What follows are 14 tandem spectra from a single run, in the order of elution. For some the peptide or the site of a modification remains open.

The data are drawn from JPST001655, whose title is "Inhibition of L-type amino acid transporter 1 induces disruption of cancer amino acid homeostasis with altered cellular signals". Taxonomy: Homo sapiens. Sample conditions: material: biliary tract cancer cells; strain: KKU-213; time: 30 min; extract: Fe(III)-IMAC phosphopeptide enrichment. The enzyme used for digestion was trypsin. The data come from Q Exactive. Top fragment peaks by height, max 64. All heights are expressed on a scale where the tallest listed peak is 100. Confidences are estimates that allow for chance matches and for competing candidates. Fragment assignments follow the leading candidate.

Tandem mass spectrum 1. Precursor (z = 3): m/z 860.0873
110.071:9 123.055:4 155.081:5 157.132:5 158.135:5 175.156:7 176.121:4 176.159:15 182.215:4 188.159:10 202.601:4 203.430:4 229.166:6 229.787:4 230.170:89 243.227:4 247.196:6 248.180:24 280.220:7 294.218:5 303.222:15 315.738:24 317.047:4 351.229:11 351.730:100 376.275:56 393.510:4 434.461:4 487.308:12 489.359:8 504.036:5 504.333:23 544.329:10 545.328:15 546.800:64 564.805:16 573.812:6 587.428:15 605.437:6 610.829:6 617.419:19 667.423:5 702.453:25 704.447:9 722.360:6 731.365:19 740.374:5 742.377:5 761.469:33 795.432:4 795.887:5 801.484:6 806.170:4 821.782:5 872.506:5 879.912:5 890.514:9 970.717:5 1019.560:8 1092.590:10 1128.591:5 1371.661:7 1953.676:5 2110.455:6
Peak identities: 376.275 y(1)+ +K(tmt), 504.333 y(2)+ +Q, 617.419 y(3)+ +L, 704.447 y(4)+ +S, 761.469 y(5)+ +G, 890.514 y(6)+ +E, 1019.560 y(7)+ +E, 587.428 b(1)+ +(tmt)-K(tmt), 294.218 b(1)++, 702.453 b(2)+ +N(deam), 351.730 b(2)++, 487.308 y(2)-NH3+, 872.506 y(6)-H2O+, 731.365 b(10)-H3PO4++, 795.887 b(11)-H3PO4++, 230.170 tag ion
Sequence: (tmt)-K(tmt)N(deam)S(ph)STDQGSDEEGSLQK(tmt)
Confidence: probable, 90%
Other candidates: nothing close
Calculated monoisotopic mass: 2577.2416 Da
Backbone bonds with an ion: 9 of 16
Source protein: General transcription factor 3C polypeptide 1 (GTF3C1, Q12789)
Species: Homo sapiens
Measured neutral mass: 2577.240 Da

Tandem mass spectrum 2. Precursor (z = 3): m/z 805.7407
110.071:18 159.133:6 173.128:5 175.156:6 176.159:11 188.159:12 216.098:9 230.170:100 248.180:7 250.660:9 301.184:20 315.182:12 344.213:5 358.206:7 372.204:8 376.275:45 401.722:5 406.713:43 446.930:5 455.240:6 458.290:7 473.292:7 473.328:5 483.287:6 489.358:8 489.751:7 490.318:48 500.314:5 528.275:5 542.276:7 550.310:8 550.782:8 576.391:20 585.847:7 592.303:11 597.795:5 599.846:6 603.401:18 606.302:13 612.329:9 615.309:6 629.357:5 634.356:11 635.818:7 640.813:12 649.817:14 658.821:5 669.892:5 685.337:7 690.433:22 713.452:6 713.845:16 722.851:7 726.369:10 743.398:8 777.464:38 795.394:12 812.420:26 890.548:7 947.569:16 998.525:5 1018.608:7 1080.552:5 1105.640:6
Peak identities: 376.275 y(1)+ +K(tmt), 490.318 y(2)+ +N, 603.401 y(3)+ +I, 690.433 y(4)+ +S, 777.464 y(5)+ +S, 890.548 y(6)+ +L, 947.569 y(7)+ +G, 1018.608 y(8)+ +A, 1105.640 y(9)+ +S, 344.213 b(1)+ +(tmt)-N, 500.314 b(2)+ +R, 250.660 b(2)++, 629.357 b(3)+ +E, 315.182 b(3)++, 743.398 b(4)+ +N, 372.204 b(4)++, 473.292 y(2)-NH3+, 483.287 b(2)-NH3+, 612.329 b(3)-NH3+, 726.369 b(4)-NH3+, 812.420 b(5)-H3PO4+, 406.713 b(5)-H3PO4++, 455.240 b(6)-H3PO4++, 542.276 b(8)-H3PO4++, 606.302 b(9)-H3PO4++, 649.817 b(10)-H3PO4++, 685.337 b(11)-H3PO4++, 713.845 b(12)-H3PO4++, 216.098 int SQ, 230.170 tag ion
Sequence: (tmt)-NRENS(ph)PSSQSAGLSSINK(tmt) picked at isotope +1
Confidence: secure, 99%
Other candidates: nothing close
Calculated monoisotopic mass: 2413.2004 Da
Backbone bonds with an ion: 13 of 17
Source protein: Zinc finger protein 106 (ZNF106, Q9H2Y7)
Species: Homo sapiens
Measured neutral mass: 2414.200 Da (M+1 peak)

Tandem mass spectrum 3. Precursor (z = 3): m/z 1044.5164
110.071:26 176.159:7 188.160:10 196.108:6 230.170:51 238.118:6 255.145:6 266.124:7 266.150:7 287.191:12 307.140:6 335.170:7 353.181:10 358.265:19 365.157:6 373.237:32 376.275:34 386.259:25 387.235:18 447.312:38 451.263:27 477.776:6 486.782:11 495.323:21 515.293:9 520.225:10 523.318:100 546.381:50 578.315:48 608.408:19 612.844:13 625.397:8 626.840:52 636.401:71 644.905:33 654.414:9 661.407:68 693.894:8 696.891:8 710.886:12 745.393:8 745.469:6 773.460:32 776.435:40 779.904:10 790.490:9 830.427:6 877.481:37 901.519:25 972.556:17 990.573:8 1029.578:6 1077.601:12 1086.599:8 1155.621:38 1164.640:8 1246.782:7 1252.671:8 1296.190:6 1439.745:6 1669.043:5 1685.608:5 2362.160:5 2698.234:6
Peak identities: 376.275 y(1)+ +K(tmt), 447.312 y(2)+ +A, 546.381 y(3)+ +V, 661.407 y(4)+ +D, 776.435 y(5)+ +N(deam), 877.481 y(6)+ +T, 990.573 y(7)+ +L, 1077.601 y(8)+ +S, 1164.640 y(9)+ +S, 1439.745 y(12)+ +TSS, 287.191 b(1)+ +(tmt)-G, 386.259 b(2)+ +V, 523.318 b(3)+ +H, 636.401 b(4)+ +I, 773.460 b(5)+ +H, 387.235 b(5)++, 901.519 b(6)+ +Q, 451.263 b(6)++, 972.556 b(7)+ +A, 486.782 b(7)++, 1029.578 b(8)+ +G, 515.293 b(8)++, 1086.599 b(9)+ +G, 477.776 b(7)-H2O++, 1155.621 b(10)-H2O+, 578.315 b(10)-H2O++, 1252.671 b(11)-H2O+, 626.840 b(11)-H2O++, 710.886 b(13)-H2O++, 358.265 a(2)+, 495.323 a(3)+, 608.408 a(4)+, 745.469 a(5)+, 266.124 int HQ, 266.150 int PPA, 353.181 int SPPA, 110.071 immonium H, 230.170 tag ion
Sequence: (tmt)-GVHIHQAGGSPPAS(ph)STSSSSLTN(deam)DVAK(tmt)
Confidence: probable, 90%
Other candidates: nothing close
Calculated monoisotopic mass: 3130.5338 Da
Backbone bonds with an ion: 19 of 26
Source protein: Regulatory-associated protein of mTOR (RPTOR, Q8N122)
Species: Homo sapiens
Measured neutral mass: 3130.527 Da

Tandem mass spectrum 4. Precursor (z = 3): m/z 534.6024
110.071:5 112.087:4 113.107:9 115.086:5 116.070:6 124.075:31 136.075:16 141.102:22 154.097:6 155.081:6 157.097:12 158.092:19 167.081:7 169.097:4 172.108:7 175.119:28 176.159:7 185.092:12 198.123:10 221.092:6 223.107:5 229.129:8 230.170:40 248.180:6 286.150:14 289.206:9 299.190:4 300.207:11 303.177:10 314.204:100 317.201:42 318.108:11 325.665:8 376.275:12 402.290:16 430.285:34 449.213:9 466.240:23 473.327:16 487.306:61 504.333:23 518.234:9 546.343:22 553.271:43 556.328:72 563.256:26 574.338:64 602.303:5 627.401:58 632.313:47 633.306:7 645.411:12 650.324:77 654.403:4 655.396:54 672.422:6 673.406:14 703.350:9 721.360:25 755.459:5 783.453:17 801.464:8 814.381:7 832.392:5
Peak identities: 175.119 y(1)+ +R, 303.177 y(3)+ +GA, 466.240 y(4)+ +Y, 553.271 y(5)+ +S, 650.324 y(6)+ +P, 325.665 y(6)++, 721.360 y(7)+ +A, 317.201 b(1)+ +(tmt)-S, 430.285 b(2)+ +L, 487.306 b(3)+ +G, 158.092 y(1)-NH3+, 229.129 y(2)-NH3+, 286.150 y(3)-NH3+, 449.213 y(4)-NH3+, 632.313 y(6)-H2O+, 703.350 y(7)-H2O+, 832.392 y(8)-NH3+, 556.328 b(4)-H3PO4+, 655.396 b(5)-H3PO4+, 783.453 b(6)-H3PO4+, 289.206 a(1)+, 402.290 a(2)+, 141.102 int AP-CO, 157.097 int PS-CO, 167.081 int PS-H2O, 169.097 int AP, 185.092 int PS, 221.092 int YG, 112.087 immonium R-NH3, 136.075 immonium Y, 230.170 tag ion
Sequence: (tmt)-SLGS(ph)VQAPSYGAR
Confidence: secure, 99%
Other candidates: nothing close
Calculated monoisotopic mass: 1600.7813 Da
Backbone bonds with an ion: 9 of 12
Source protein: Keratin, type I cytoskeletal 18 (KRT18, P05783)
Species: Homo sapiens
Measured neutral mass: 1600.785 Da

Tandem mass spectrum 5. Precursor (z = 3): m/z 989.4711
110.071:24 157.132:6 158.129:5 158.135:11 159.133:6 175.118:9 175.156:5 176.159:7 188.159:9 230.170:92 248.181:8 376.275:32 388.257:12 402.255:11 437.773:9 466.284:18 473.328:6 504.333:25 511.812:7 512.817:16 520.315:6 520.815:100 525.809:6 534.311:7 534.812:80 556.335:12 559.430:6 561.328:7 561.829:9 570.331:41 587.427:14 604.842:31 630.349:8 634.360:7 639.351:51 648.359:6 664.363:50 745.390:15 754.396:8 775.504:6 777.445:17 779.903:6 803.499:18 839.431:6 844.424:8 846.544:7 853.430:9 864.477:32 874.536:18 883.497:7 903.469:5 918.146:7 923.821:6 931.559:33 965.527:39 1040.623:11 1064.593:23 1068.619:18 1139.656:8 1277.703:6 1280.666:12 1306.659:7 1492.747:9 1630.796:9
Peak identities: 376.275 y(1)+ +K(tmt), 504.333 y(2)+ +Q, 664.363 y(3)+ +C(cam), 777.445 y(4)+ +L, 864.477 y(5)+ +S, 965.527 y(6)+ +T, 1064.593 y(7)+ +V, 1280.666 y(9)+ +SE, 1492.747 y(11)+ +PD, 587.427 b(1)+ +(tmt)-K(tmt), 803.499 b(3)+ +SE, 402.255 b(3)++, 874.536 b(4)+ +A, 437.773 b(4)++, 931.559 b(5)+ +G, 466.284 b(5)++, 1068.619 b(6)+ +H, 534.812 b(6)++, 1139.656 b(7)+ +A, 570.331 b(7)++, 1306.659 b(8)+ +S(ph), 525.809 b(6)-H2O++, 561.328 b(7)-H2O++, 604.842 b(8)-H3PO4++, 559.430 a(1)+, 775.504 a(3)+, 846.544 a(4)+, 1040.623 a(6)+, 110.071 immonium H, 230.170 tag ion, 561.829 b(7)-H2O++ isotope
Sequence: (tmt)-K(tmt)SEAGHAS(ph)S(ph)PDSEVTSLC(cam)QK(tmt) picked at isotope +1
Confidence: probable, 85%
Other candidates: (tmt)-K(tmt)SEAGHAS(ph)SPDS(ph)EVTSLC(cam)QK(tmt) picked at isotope +1 (outside chance, 10%)
Calculated monoisotopic mass: 2964.3910 Da
Backbone bonds with an ion: 16 of 19
Source protein: Zinc finger CCHC domain-containing protein 8 (ZCCHC8, Q6NZY4)
Species: Homo sapiens
Measured neutral mass: 2965.391 Da (M+1 peak)

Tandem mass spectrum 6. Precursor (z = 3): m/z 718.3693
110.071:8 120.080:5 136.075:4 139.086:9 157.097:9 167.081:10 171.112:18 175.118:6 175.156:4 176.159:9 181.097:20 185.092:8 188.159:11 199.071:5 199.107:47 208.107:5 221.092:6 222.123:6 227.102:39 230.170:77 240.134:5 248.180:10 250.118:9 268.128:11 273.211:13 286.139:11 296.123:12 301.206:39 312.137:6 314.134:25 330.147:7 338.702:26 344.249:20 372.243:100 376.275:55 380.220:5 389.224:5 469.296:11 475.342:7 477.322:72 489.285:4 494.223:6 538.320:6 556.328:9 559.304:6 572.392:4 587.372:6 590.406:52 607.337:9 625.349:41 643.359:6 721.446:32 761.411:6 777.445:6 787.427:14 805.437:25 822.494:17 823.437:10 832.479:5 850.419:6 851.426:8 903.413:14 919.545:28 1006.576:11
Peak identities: 376.275 y(1)+ +K(tmt), 477.322 y(2)+ +T, 590.406 y(3)+ +L, 721.446 y(4)+ +M, 822.494 y(5)+ +T, 919.545 y(6)+ +P, 1006.576 y(7)+ +S, 301.206 b(1)+ +(tmt)-A, 372.243 b(2)+ +A, 469.296 b(3)+ +P, 556.328 b(4)+ +S, 572.392 y(3)-H2O+, 559.304 y(8)-H2O++, 538.320 b(4)-H2O+, 625.349 b(5)-H3PO4+, 903.413 b(7)-H2O+, 273.211 a(1)+, 344.249 a(2)+, 157.097 int PS-CO, 167.081 int PS-H2O, 171.112 int PT-CO, 181.097 int PT-H2O, 185.092 int PS, 199.107 int PT, 227.102 int PE, 268.128 int SPT-H2O, 286.139 int SPT, 296.123 int PES-H2O, 312.137 int PTM-H2O, 314.134 int PES, 330.147 int PTM, 230.170 tag ion
Sequence: (tmt)-AAPSS(ph)PTPESPTMLTK(tmt)
Confidence: uncertain, 60%
Other candidates: (tmt)-AAPSSPT(ph)PESPTMLTK(tmt) (outside chance, 35%)
Source protein: Inner centromere protein (INCENP, Q9NQS7)
Species: Homo sapiens
Measured neutral mass: 2152.086 Da

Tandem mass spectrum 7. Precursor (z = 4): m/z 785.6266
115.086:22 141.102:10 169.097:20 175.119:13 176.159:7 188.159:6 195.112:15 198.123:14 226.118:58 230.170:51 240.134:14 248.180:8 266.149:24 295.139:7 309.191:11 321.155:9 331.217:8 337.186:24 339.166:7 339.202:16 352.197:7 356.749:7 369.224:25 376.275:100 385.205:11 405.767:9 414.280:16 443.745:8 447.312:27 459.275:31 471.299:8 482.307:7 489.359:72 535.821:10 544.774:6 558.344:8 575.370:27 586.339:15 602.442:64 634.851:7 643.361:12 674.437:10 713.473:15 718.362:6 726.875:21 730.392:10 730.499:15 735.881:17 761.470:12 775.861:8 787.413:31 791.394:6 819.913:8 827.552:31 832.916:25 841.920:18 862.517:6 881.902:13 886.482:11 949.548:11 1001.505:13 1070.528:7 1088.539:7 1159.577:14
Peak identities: 376.275 y(1)+ +K(tmt), 489.359 y(2)+ +I, 602.442 y(3)+ +L, 730.499 y(4)+ +Q, 827.552 y(5)+ +P, 414.280 y(5)++, 713.473 y(4)-NH3+, 405.767 y(5)-NH3++, 471.299 b(4)-H3PO4++, 535.821 b(5)-H3PO4++, 240.134 int PAA, 266.149 int PPA, 337.186 int PPAA, 339.202 int PQL, 230.170 tag ion
Sequence: (tmt)-K(tmt)RES(ph)ESES(ph)DET(ph)PPAAPQLIK(tmt)
Confidence: uncertain, 45%
Other candidates: (tmt)-K(tmt)RES(ph)ES(ph)ESDET(ph)PPAAPQLIK(tmt) (outside chance, 25%); (tmt)-K(tmt)RES(ph)ES(ph)ES(ph)DETPPAAPQLIK(tmt) (outside chance, 10%)
Source protein: H/ACA ribonucleoprotein complex subunit DKC1 (DKC1, O60832)
Species: Homo sapiens
Measured neutral mass: 3138.477 Da

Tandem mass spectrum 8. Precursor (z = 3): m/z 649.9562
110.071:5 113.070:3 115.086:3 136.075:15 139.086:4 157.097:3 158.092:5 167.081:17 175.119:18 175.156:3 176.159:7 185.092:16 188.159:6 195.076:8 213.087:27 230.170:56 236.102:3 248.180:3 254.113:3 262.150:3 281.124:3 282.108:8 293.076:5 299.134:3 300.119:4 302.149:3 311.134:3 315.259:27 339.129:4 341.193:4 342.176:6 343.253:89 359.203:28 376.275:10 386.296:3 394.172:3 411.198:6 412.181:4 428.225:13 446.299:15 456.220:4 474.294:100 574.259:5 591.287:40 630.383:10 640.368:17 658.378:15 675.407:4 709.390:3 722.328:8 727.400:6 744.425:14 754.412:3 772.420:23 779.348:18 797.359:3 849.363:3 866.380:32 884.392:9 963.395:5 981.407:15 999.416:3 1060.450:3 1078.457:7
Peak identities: 175.119 y(1)+ +R, 262.150 y(2)+ +S, 359.203 y(3)+ +P, 343.253 b(1)+ +(tmt)-L, 474.294 b(2)+ +M, 658.378 b(4)+ +PS, 772.420 b(5)+ +N, 158.092 y(1)-NH3+, 341.193 y(3)-H2O+, 342.176 y(3)-NH3+, 428.225 y(4)-H3PO4+, 591.287 y(5)-H3PO4+, 722.328 y(6)-H3PO4+, 779.348 y(7)-H3PO4+, 866.380 y(8)-H3PO4+, 981.407 y(9)-H3PO4+, 1078.457 y(10)-H3PO4+, 640.368 b(4)-H2O+, 754.412 b(5)-H2O+, 315.259 a(1)+, 446.299 a(2)+, 630.383 a(4)+, 744.425 a(5)+, 157.097 int PS-CO, 167.081 int PS-H2O, 185.092 int PS, 213.087 int PD, 281.124 int PSN-H2O, 282.108 int PDS-H2O, 299.134 int PSN, 300.119 int PDS, 136.075 immonium Y, 230.170 tag ion
Sequence: (tmt)-LMPSNPDSGMYS(ph)PSR
Confidence: secure, 99%
Other candidates: nothing close
Calculated monoisotopic mass: 1946.8470 Da
Backbone bonds with an ion: 7 of 14
Source protein: AT-rich interactive domain-containing protein 1A (ARID1A, O14497)
Species: Homo sapiens
Measured neutral mass: 1946.847 Da

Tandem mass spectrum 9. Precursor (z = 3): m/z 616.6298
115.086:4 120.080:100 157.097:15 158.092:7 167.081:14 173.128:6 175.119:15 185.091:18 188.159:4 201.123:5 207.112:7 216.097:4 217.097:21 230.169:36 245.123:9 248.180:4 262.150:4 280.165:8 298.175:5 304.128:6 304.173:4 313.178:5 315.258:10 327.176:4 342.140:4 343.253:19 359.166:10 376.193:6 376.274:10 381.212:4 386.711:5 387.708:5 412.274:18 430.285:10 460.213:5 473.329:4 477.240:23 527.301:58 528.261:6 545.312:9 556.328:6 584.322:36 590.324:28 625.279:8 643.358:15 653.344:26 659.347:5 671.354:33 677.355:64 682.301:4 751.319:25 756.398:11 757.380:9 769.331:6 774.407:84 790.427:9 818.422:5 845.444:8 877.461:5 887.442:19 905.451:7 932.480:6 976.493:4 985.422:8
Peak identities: 175.119 y(1)+ +R, 262.150 y(2)+ +S, 376.193 y(3)+ +N, 477.240 y(4)+ +T, 590.324 y(5)+ +L, 677.355 y(6)+ +S, 774.407 y(7)+ +P, 387.708 y(7)++, 845.444 y(8)+ +A, 932.480 y(9)+ +S, 343.253 b(1)+ +(tmt)-L, 625.279 b(3)+ +S(ph)N(deam), 682.301 b(4)+ +G, 769.331 b(5)+ +S, 158.092 y(1)-NH3+, 245.123 y(2)-NH3+, 359.166 y(3)-NH3+, 460.213 y(4)-NH3+, 659.347 y(6)-H2O+, 756.398 y(7)-H2O+, 757.380 y(7)-NH3+, 412.274 b(2)-H3PO4+, 527.301 b(3)-H3PO4+, 584.322 b(4)-H3PO4+, 671.354 b(5)-H3PO4+, 751.319 b(5)-H2O+, 818.422 b(6)-H3PO4+, 905.451 b(7)-H3PO4+, 985.422 b(7)-H2O+, 976.493 b(8)-H3PO4+, 315.258 a(1)+, 157.097 int PS-CO, 167.081 int PS-H2O, 173.128 int SL-CO, 185.091 int PS, 201.123 int SL, 216.097 int TN, 280.165 int PSL-H2O, 298.175 int PSL, 120.080 immonium F, 230.169 tag ion
Sequence: (tmt)-LS(ph)N(deam)GSFSAPSLTNSR
Confidence: probable, 90%
Other candidates: nothing close
Calculated monoisotopic mass: 1846.8665 Da
Backbone bonds with an ion: 13 of 14
Source protein: Serine/threonine-protein kinase D3 (PRKD3, O94806)
Species: Homo sapiens
Measured neutral mass: 1846.868 Da

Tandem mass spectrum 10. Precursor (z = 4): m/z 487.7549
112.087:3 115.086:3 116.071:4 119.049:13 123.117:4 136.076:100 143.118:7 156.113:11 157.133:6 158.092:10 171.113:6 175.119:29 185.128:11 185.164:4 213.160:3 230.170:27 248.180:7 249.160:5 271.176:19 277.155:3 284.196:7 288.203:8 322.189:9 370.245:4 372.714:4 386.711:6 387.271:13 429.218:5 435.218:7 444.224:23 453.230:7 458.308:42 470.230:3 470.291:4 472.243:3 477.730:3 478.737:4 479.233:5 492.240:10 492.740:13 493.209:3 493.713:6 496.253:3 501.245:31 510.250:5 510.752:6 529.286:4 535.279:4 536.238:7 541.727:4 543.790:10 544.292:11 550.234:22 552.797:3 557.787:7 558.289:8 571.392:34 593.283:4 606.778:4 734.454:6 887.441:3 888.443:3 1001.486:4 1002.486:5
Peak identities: 175.119 y(1)+ +R, 288.203 y(2)+ +L, 387.271 y(3)+ +V, 458.308 y(4)+ +A, 571.392 y(5)+ +L, 734.454 y(6)+ +Y, 493.209 b(6)++, 550.234 b(7)++ +N, 606.778 b(8)++ +L, 158.092 y(1)-NH3+, 271.176 y(2)-NH3+, 370.245 y(3)-NH3+, 470.291 b(2)-NH3+, 322.189 b(4)-H3PO4++, 386.711 b(5)-H3PO4++, 887.441 b(6)-H3PO4+, 444.224 b(6)-H3PO4++, 1001.486 b(7)-H3PO4+, 501.245 b(7)-H3PO4++, 557.787 b(8)-H3PO4++, 143.118 int AV-CO, 157.133 int LA-CO, 171.113 int AV, 185.128 int LA, 185.164 int VL-CO, 213.160 int VL, 249.160 int LY-CO, 277.155 int LY, 284.196 int LAV, 112.087 immonium R-NH3, 136.076 immonium Y, 230.170 tag ion, 493.713 b(6)++ isotope, 558.289 b(8)-H3PO4++ isotope, 888.443 b(6)-H3PO4+ isotope, 1002.486 b(7)-H3PO4+ isotope
Sequence: (tmt)-RTSS(ph)EDNLYLAVLR picked at isotope +2
Confidence: uncertain, 55%
Other candidates: (tmt)-RTS(ph)SEDNLYLAVLR picked at isotope +2 (outside chance, 35%); (tmt)-RT(ph)SSEDNLYLAVLR picked at isotope +2 (outside chance, 10%)
Source protein: Isoform 4 of Plectin (PLEC, Q15149-4)
Species: Homo sapiens
Measured neutral mass: 1946.990 Da (M+2 peak)

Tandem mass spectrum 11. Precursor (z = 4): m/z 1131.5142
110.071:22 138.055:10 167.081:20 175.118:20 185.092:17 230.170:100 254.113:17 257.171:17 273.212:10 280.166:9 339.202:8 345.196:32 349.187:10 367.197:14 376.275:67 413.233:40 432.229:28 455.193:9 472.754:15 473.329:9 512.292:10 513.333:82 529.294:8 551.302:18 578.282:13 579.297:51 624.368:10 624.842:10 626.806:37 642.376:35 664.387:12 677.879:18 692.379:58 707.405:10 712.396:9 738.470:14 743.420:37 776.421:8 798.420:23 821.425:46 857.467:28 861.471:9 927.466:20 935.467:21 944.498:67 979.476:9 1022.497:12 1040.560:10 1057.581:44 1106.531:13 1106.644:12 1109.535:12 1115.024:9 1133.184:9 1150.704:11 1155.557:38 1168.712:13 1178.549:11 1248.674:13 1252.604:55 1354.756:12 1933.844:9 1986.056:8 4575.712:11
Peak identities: 376.275 y(1)+ +K(tmt), 513.333 y(2)+ +H, 257.171 y(2)++, 642.376 y(3)+ +E, 743.420 y(4)+ +T, 857.467 y(5)+ +N, 944.498 y(6)+ +S, 472.754 y(6)++, 1057.581 y(7)+ +L, 529.294 y(7)++, 1354.756 y(10)+ +PSI, 677.879 y(10)++, 345.196 b(1)+ +(tmt)-D, 432.229 b(2)+ +S, 579.297 b(3)+ +F, 692.379 b(4)+ +I, 821.425 b(5)+ +E, 935.467 b(6)+ +N, 1022.497 b(7)+ +S, 1109.535 b(8)+ +S, 624.368 y(3)-H2O+, 927.466 y(6)-NH3+, 1040.560 y(7)-NH3+, 712.396 y(11)-H3PO4++, 1178.549 b(9)-H3PO4+, 551.302 a(3)+, 664.387 a(4)+, 167.081 int SP-H2O, 185.092 int SP, 110.071 immonium H, 230.170 tag ion
Sequence: (tmt)-DSFIENSSS(ph)NC(cam)TS(ph)GSSK(tmt)PNSPSIS(ph)PSILSNTEHK(tmt)
Confidence: outside chance, 25%
Other candidates: (tmt)-DSFIENSSSNC(cam)T(ph)S(ph)GSSK(tmt)PNSPSIS(ph)PSILSNTEHK(tmt) (outside chance, 25%); (tmt)-DSFIENSSS(ph)NC(cam)T(ph)SGSSK(tmt)PNSPSIS(ph)PSILSNTEHK(tmt) (outside chance, 20%); (tmt)-DSFIENSSS(ph)NC(cam)TS(ph)GSSK(tmt)PNS(ph)PSISPSILSNTEHK(tmt) (outside chance, 5%)
Measured neutral mass: 4522.028 Da

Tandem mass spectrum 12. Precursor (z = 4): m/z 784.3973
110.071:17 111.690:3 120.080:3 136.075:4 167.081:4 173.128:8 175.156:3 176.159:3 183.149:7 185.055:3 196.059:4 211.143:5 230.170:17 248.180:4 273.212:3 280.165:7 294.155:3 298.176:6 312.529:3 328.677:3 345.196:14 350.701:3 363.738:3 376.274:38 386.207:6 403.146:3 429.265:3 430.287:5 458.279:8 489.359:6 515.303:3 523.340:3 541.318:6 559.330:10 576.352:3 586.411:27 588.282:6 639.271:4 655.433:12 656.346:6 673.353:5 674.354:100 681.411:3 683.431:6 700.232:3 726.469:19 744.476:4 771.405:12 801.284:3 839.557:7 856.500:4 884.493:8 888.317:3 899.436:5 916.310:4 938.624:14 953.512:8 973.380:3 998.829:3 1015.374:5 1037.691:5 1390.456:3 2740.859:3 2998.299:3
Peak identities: 376.274 y(1)+ +K(tmt), 489.359 y(2)+ +L, 586.411 y(3)+ +P, 345.196 b(1)+ +(tmt)-D, 458.279 b(2)+ +I, 559.330 b(3)+ +T, 674.354 b(4)+ +D, 771.405 b(5)+ +P, 884.493 b(6)+ +L, 655.433 y(4)-H3PO4+, 726.469 y(5)-H3PO4+, 363.738 y(5)-H3PO4++, 839.557 y(6)-H3PO4+, 938.624 y(7)-H3PO4+, 1037.691 y(8)-H3PO4+, 541.318 b(3)-H2O+, 656.346 b(4)-H2O+, 953.512 b(7)-H2O+, 430.287 a(2)+, 856.500 a(6)+, 183.149 int PL-CO, 211.143 int PL, 280.165 int PLS-H2O, 294.155 int GHV, 298.176 int PLS, 403.146 int TDEG, 110.071 immonium H, 230.170 tag ion
Sequence: (tmt)-DITDPLSLNTC(cam)TDEGHVVLAS(ph)PLK(tmt) picked at isotope +1
Confidence: secure, 99%
Other candidates: nothing close
Calculated monoisotopic mass: 3132.5820 Da
Backbone bonds with an ion: 9 of 23
Source protein: 7SK snRNA methylphosphate capping enzyme (MEPCE, Q7L2J0)
Species: Homo sapiens
Measured neutral mass: 3133.560 Da (M+1 peak)

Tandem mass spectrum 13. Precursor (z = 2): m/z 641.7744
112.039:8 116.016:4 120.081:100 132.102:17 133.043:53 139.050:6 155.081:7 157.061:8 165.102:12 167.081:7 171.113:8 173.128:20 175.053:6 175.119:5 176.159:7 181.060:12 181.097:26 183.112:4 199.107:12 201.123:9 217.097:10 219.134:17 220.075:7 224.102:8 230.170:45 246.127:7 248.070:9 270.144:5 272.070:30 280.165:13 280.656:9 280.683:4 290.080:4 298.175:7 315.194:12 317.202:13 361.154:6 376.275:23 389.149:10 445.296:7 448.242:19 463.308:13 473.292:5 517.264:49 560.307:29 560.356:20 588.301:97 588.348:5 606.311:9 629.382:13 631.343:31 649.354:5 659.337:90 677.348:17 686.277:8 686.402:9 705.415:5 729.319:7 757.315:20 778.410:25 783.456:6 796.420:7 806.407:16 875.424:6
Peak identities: 132.102 y(1)+ +L, 219.134 y(2)+ +S, 317.202 b(1)+ +(tmt)-S, 448.242 b(2)+ +M, 686.277 b(4)+ +S(ph)A, 757.315 b(5)+ +A, 201.123 y(2)-H2O+, 361.154 y(3)-H2O+, 517.264 b(3)-H3PO4+, 588.301 b(4)-H3PO4+, 659.337 b(5)-H3PO4+, 806.407 b(6)-H3PO4+, 729.319 a(5)+, 220.075 int C(cam)S-CO, 248.070 int C(cam)S, 120.081 immonium F, 133.043 immonium C(cam), 230.170 tag ion
Sequence: (tmt)-SMS(ph)AAFC(cam)SL
Confidence: secure, 99%
Other candidates: nothing close
Calculated monoisotopic mass: 1281.5338 Da
Backbone bonds with an ion: 6 of 8
Source protein: Ras and Rab interactor 1 (RIN1, Q13671)
Species: Homo sapiens
Measured neutral mass: 1281.534 Da

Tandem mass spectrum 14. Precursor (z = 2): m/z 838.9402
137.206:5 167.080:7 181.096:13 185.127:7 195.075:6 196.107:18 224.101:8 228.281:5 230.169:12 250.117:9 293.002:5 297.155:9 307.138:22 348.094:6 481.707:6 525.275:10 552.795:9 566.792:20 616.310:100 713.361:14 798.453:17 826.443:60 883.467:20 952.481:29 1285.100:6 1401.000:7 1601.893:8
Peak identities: 616.310 b(4)+, 713.361 b(5)+ +P, 826.443 b(6)+ +L, 883.467 b(7)+ +G, 185.127 y(2)-H2O+, 952.481 b(8)-H3PO4+, 798.453 a(6)+, 230.169 tag ion
Sequence: (tmt)-PSSDPLGS(ph)PTLLAL
Confidence: favoured, 80%
Other candidates: nothing close
Measured neutral mass: 1675.866 Da